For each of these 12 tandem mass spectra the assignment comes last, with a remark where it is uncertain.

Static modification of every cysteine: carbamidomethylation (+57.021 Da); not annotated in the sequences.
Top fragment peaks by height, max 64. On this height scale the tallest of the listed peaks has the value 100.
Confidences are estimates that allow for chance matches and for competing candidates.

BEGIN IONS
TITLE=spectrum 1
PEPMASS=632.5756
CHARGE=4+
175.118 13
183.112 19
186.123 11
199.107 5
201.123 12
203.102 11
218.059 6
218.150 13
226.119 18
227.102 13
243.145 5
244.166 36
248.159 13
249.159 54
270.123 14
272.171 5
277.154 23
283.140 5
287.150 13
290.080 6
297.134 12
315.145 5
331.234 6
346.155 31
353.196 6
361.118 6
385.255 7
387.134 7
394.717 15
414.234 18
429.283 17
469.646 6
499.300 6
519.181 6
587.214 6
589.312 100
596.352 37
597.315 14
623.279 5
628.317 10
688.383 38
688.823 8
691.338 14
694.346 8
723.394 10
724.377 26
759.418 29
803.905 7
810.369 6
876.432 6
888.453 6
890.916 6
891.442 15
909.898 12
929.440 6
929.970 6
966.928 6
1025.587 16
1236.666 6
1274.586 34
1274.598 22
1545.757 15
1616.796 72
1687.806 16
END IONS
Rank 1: QWINKAVGDKLPECEAVCGKPK
Reliability: strong, 90%
Calculated monoisotopic mass: 2526.2723 Da
Marked peaks: [(244.17, "y2"), (287.15, "a2"), (297.13, "b2-H2O"), (315.15, "b2"), (346.16, "internal-CGK"), (361.12, "internal-CEA"), (387.13, "internal-PEC"), (414.23, "internal-GDKL"), (429.28, "y4"), (587.21, "internal-PECEA"), (589.31, "y5"), (628.32, "precursor-NH3++++"), (688.38, "y6"), (694.35, "y12++"), (723.39, "b6-H2O"), (724.38, "b6-NH3"), (759.42, "y7"), (876.43, "b15-NH3++"), (888.45, "y8"), (1236.67, "b11-NH3"), (1274.59, "y11"), (1687.81, "y15")]

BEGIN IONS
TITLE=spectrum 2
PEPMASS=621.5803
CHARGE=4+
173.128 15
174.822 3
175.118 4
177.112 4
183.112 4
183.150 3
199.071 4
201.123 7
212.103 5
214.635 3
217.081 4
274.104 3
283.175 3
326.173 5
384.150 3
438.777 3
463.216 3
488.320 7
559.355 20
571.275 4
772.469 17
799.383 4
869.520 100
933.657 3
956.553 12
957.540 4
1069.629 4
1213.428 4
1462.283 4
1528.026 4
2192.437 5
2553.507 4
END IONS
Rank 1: VTASDPLDTLGSEGALSPGGVASLLR
Reliability: strong, 90%
Calculated monoisotopic mass: 2482.2915 Da
Marked peaks: [(173.13, "a2"), (175.12, "y1"), (183.11, "b2-H2O"), (199.07, "internal-DT-H2O"), (201.12, "b2"), (212.10, "internal-PGG"), (217.08, "internal-DT"), (274.10, "internal-ASD"), (326.17, "internal-DPL"), (488.32, "y4"), (559.36, "y5"), (571.28, "b6"), (772.47, "y8"), (799.38, "b8"), (869.52, "y9"), (956.55, "y10"), (1069.63, "y11")]

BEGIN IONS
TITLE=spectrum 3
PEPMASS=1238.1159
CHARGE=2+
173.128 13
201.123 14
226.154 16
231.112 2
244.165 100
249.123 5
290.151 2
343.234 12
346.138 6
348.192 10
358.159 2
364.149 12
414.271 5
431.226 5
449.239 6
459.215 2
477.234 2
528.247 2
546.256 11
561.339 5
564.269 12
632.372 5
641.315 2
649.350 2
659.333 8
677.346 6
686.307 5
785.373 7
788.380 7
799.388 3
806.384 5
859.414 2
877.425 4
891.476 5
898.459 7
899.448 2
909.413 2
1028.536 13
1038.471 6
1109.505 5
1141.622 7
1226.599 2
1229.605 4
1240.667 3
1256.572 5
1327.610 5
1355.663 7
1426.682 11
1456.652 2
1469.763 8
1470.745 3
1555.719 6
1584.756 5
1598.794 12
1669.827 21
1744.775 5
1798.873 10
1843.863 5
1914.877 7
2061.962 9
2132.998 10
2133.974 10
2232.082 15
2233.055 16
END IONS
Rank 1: SLFTDLEAENDVLHCVAFAVPK
Reliability: very strong, 99%
Calculated monoisotopic mass: 2474.2152 Da
Marked peaks: [(173.13, "a2"), (201.12, "b2"), (226.15, "y2-H2O"), (231.11, "internal-FT-H2O"), (244.17, "y2"), (249.12, "internal-FT"), (290.15, "internal-AFA"), (343.23, "y3"), (346.14, "internal-FTD-H2O"), (348.19, "b3"), (358.16, "internal-DLE"), (364.15, "internal-FTD"), (414.27, "y4"), (431.23, "b4-H2O"), (449.24, "b4"), (477.23, "internal-LFTD"), (546.26, "b5-H2O"), (561.34, "y5"), (564.27, "b5"), (632.37, "y6"), (649.35, "a6"), (659.33, "b6-H2O"), (677.35, "b6"), (788.38, "b7-H2O"), (806.38, "b7"), (859.41, "b8-H2O"), (877.43, "b8"), (891.48, "y8"), (1028.54, "y9"), (1141.62, "y10"), (1229.61, "precursor-NH3++"), (1240.67, "y11"), (1469.76, "y13"), (1584.76, "b14"), (1598.79, "y14"), (1669.83, "y15"), (1744.78, "b15"), (1798.87, "y16"), (1843.86, "b16"), (1914.88, "b17"), (2061.96, "b18"), (2133.00, "b19"), (2232.08, "b20")]

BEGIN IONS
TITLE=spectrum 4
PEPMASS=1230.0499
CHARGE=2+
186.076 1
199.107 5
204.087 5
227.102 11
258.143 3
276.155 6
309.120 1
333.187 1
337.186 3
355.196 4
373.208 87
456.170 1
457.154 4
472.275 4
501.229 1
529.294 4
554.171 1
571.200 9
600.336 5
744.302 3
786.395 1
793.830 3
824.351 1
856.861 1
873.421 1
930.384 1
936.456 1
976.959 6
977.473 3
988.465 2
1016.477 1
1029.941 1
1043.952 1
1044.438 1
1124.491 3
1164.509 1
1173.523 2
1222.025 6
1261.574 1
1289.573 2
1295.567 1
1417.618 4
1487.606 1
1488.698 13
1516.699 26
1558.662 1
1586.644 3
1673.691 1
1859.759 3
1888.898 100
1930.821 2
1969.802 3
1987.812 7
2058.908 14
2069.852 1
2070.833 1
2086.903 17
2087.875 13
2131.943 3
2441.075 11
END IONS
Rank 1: NPDEDPRGPWCYVSGEAGVPEK
Reliability: very strong, 99%
Calculated monoisotopic mass: 2458.0859 Da
Marked peaks: [(199.11, "internal-PE-CO"), (227.10, "internal-PE"), (258.14, "y2-H2O"), (276.16, "y2"), (309.12, "b3-H2O"), (355.20, "y3-H2O"), (373.21, "y3"), (456.17, "b4"), (457.15, "internal-PDED"), (472.28, "y4"), (529.29, "y5"), (554.17, "b5-NH3"), (571.20, "b5"), (600.34, "y6"), (744.30, "b12++"), (786.40, "y8"), (793.83, "b13++"), (824.35, "b7"), (856.86, "b15-H2O++"), (873.42, "y9"), (930.38, "b16++"), (936.46, "y17-NH3++"), (1043.95, "b19++"), (1124.49, "y20++"), (1164.51, "b10"), (1487.61, "b12"), (1558.66, "a13"), (1586.64, "b13"), (1673.69, "b14"), (1859.76, "b16"), (1888.90, "y17"), (1930.82, "b17"), (1969.80, "b18-H2O"), (1987.81, "b18"), (2069.85, "b19-NH3"), (2086.90, "b19")]

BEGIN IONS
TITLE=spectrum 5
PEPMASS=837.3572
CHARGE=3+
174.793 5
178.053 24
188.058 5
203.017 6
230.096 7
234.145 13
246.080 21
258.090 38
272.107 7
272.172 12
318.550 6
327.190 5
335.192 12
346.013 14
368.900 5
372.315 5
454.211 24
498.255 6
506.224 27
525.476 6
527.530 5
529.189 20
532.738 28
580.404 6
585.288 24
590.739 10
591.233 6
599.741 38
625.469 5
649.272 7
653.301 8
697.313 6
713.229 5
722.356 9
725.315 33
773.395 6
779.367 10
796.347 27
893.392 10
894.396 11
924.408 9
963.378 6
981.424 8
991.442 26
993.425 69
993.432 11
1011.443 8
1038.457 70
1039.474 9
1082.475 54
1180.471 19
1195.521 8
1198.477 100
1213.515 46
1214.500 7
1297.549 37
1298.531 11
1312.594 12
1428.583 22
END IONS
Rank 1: RKFSM(ox)EPGDEDLDCDNDHVSK
Reliability: weak, 60%
Marked peaks: [(234.15, "y2"), (532.74, "b9++"), (585.29, "y5"), (796.35, "y7-H2O"), (963.38, "b16++"), (1428.58, "y12-H2O")]

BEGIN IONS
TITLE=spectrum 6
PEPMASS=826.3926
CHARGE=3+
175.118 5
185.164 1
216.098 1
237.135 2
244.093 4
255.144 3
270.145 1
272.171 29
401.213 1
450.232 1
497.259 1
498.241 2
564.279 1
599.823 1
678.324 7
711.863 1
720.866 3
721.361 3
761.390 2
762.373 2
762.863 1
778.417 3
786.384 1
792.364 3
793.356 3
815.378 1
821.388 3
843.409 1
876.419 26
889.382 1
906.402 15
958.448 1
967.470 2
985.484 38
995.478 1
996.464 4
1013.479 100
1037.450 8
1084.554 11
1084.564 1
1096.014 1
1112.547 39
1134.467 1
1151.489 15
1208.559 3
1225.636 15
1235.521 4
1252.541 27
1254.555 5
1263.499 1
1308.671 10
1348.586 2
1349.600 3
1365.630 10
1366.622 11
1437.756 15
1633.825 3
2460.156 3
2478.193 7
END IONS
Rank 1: DQTIRFDHVITNMNNNYEPR
Reliability: very strong, 99%
Calculated monoisotopic mass: 2476.1554 Da
Marked peaks: [(175.12, "y1"), (216.10, "a2"), (237.14, "internal-HV"), (244.09, "b2"), (255.14, "y2-NH3"), (272.17, "y2"), (401.21, "y3"), (498.24, "b8-H2O++"), (564.28, "y4"), (678.32, "y5"), (711.86, "b12-H2O++"), (720.87, "b12++"), (721.36, "b12++ iso1"), (761.39, "b6"), (786.38, "b13++"), (792.36, "y6"), (843.41, "b14++"), (876.42, "b7"), (889.38, "y7-NH3"), (906.40, "y7"), (985.48, "a8"), (995.48, "b8-H2O"), (996.46, "b8-NH3"), (1013.48, "b8"), (1037.45, "y8"), (1084.55, "a9"), (1112.55, "b9"), (1134.47, "y9-NH3"), (1151.49, "y9"), (1225.64, "b10"), (1235.52, "y10-NH3"), (1252.54, "y10"), (1308.67, "b11-H2O"), (1348.59, "y11-NH3"), (1349.60, "y11-NH3 iso1"), (1365.63, "y11")]

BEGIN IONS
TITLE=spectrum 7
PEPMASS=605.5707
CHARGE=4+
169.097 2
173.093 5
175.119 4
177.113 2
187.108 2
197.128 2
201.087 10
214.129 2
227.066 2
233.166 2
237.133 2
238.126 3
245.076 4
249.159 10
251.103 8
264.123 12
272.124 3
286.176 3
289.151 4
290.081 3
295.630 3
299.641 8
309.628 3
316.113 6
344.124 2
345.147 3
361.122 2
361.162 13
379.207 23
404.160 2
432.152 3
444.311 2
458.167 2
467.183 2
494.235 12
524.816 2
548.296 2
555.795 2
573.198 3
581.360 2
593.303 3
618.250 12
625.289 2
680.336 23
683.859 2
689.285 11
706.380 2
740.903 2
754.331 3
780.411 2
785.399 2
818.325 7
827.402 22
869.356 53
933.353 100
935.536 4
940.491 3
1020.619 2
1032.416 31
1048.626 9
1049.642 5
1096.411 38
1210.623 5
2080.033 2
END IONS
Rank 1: AAECPAGFVRPPLIIFSVDGFR
Reliability: strong, 90%
Calculated monoisotopic mass: 2418.2518 Da
Marked peaks: [(175.12, "y1"), (272.12, "b3"), (379.21, "y3"), (404.16, "a4"), (432.15, "b4"), (494.24, "y4"), (593.30, "y5"), (680.34, "y6"), (827.40, "y7"), (940.49, "y8")]

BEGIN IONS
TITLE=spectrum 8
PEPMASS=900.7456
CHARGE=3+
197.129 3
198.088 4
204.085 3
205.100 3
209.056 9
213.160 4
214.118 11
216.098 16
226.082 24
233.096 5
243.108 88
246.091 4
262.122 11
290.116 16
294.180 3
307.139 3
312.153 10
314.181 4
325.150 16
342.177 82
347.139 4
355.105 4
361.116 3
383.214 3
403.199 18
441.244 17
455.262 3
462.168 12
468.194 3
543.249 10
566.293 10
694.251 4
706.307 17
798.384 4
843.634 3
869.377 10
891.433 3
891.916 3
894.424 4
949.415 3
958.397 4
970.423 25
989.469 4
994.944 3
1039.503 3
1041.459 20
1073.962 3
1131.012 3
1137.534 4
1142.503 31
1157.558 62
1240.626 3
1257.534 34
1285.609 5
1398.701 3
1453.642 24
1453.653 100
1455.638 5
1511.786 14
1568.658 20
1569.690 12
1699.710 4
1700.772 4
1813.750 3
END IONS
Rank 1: NQVVLTMTNMDPVDTATYYCAHR
Reliability: very strong, 99%
Calculated monoisotopic mass: 2699.2142 Da
Marked peaks: [(197.13, "internal-PV"), (198.09, "internal-TN-H2O"), (205.10, "internal-TM-CO"), (213.16, "internal-VL"), (216.10, "internal-TN"), (226.08, "b2-NH3"), (233.10, "internal-TM"), (243.11, "b2"), (246.09, "internal-NM"), (312.15, "internal-DPV"), (314.18, "a3"), (325.15, "b3-NH3"), (342.18, "b3"), (347.14, "internal-MTN"), (361.12, "internal-NMD"), (383.21, "y3"), (441.24, "b4"), (462.17, "internal-TNMD"), (543.25, "y4"), (706.31, "y5"), (869.38, "y6"), (970.42, "y7"), (1041.46, "y8"), (1073.96, "y18++"), (1142.50, "y9"), (1257.53, "y10"), (1453.65, "y12"), (1568.66, "y13"), (1699.71, "y14"), (1813.75, "y15")]

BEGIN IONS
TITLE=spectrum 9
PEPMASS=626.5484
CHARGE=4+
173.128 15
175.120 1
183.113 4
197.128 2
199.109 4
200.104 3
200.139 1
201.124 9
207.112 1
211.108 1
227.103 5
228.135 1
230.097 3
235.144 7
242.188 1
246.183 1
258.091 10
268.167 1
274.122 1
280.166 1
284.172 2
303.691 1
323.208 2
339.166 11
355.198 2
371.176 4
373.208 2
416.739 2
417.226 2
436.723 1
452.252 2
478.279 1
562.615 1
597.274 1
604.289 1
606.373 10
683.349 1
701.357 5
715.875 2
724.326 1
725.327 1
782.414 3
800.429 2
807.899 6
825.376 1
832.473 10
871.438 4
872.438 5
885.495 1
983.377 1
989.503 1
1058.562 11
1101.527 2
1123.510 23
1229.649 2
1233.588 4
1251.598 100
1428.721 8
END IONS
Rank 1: SLATLCDGPCPCLPEPEPPKHK
Reliability: strong, 90%
Calculated monoisotopic mass: 2502.1705 Da
Marked peaks: [(173.13, "a2"), (183.11, "b2-H2O"), (201.12, "b2"), (284.17, "y2"), (303.69, "y5++"), (323.21, "internal-PPK"), (355.20, "b4-H2O"), (371.18, "internal-PCL"), (373.21, "b4"), (416.74, "y7++"), (452.25, "internal-EPPK"), (562.62, "y14+++"), (597.27, "internal-PCLPE"), (606.37, "y5"), (832.47, "y7"), (1058.56, "y9"), (1428.72, "y12")]

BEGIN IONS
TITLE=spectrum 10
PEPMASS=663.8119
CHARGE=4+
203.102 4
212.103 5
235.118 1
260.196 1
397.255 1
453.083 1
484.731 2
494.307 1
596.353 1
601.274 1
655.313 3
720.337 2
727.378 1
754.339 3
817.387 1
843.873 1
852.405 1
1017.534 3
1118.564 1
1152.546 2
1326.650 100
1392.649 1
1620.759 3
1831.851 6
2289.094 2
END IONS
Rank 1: TTCTKTQPNLDNCPFHDQPHLK
Reliability: strong, 90%
Calculated monoisotopic mass: 2651.2221 Da
Marked peaks: [(203.10, "b2"), (260.20, "y2"), (397.26, "y3"), (494.31, "y4"), (754.34, "y12++"), (817.39, "y20+++"), (1118.56, "y9"), (1392.65, "y11"), (1620.76, "y13"), (1831.85, "y15")]

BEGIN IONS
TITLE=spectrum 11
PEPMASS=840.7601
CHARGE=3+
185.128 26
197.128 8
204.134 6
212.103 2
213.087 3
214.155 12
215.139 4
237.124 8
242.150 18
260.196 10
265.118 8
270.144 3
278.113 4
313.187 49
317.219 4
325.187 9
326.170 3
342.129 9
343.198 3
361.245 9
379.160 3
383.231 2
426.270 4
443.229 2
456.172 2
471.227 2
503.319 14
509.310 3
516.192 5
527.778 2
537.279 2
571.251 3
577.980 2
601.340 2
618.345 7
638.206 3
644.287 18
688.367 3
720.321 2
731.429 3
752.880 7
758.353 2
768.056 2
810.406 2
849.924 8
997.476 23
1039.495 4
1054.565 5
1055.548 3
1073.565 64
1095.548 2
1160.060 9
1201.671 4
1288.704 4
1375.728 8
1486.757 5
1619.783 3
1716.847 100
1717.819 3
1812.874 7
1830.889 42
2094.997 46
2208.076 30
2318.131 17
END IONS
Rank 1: AIQLTYNPDESSKPNMIDAATLK
Reliability: very strong, 99%
Calculated monoisotopic mass: 2519.2578 Da
Marked peaks: [(185.13, "b2"), (197.13, "internal-LT-H2O"), (212.10, "internal-NP"), (213.09, "internal-PD"), (214.16, "internal-IQ-CO"), (215.14, "internal-LT"), (237.12, "internal-TY-CO"), (242.15, "internal-IQ"), (260.20, "y2"), (265.12, "internal-TY"), (278.11, "internal-YN"), (313.19, "b3"), (325.19, "internal-QLT-H2O"), (342.13, "internal-PDE"), (343.20, "internal-QLT"), (361.25, "y3"), (379.16, "internal-TYN"), (426.27, "b4"), (456.17, "internal-NPDE"), (503.32, "y5"), (509.31, "b5-H2O"), (516.19, "internal-PDESS"), (537.28, "y10++"), (571.25, "internal-PNMID"), (601.34, "y11++"), (618.35, "y6"), (644.29, "internal-PDESSK"), (688.37, "y13++"), (731.43, "y7"), (752.88, "y14++"), (810.41, "y15++"), (849.92, "y16-H2O++"), (997.48, "y18++"), (1039.50, "y19-NH3++"), (1055.55, "y10-H2O"), (1073.57, "y10"), (1095.55, "y20-H2O++"), (1160.06, "y21-NH3++"), (1201.67, "y11"), (1288.70, "y12"), (1375.73, "y13"), (1486.76, "y14-H2O"), (1619.78, "y15"), (1716.85, "y16"), (1812.87, "y17-H2O"), (1830.89, "y17"), (2095.00, "y19"), (2208.08, "y20"), (2318.13, "y21-H2O")]

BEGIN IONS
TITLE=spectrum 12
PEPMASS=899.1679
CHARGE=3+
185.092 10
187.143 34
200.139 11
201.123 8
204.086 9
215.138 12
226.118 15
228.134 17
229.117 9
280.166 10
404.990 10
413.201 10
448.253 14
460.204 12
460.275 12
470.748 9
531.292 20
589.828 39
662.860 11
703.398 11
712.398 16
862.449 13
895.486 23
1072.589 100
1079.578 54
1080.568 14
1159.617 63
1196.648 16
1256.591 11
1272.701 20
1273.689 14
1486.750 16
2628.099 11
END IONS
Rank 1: TLAGREPGITTVQVLSPLSDSILAEK
Reliability: strong, 90%
Calculated monoisotopic mass: 2694.4804 Da
Marked peaks: [(185.09, "internal-SP"), (187.14, "a2"), (200.14, "internal-VQ-CO"), (201.12, "internal-TV"), (215.14, "b2"), (228.13, "internal-VQ"), (413.20, "internal-PLSD"), (448.25, "b9++"), (460.28, "y4"), (589.83, "b12-H2O++"), (662.86, "b13++"), (703.40, "b14-H2O++"), (712.40, "b14++"), (862.45, "y8"), (1072.59, "y10"), (1079.58, "b11-H2O"), (1080.57, "b11-NH3"), (1159.62, "y11"), (1196.65, "b12"), (1272.70, "y12")]

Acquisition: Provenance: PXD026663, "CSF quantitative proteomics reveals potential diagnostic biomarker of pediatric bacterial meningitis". Sample species: Homo sapiens. Protein cleavage by trypsin. Acquisition instrument: Q Exactive. The software merged each recognised isotope cluster into one peak at charge 1.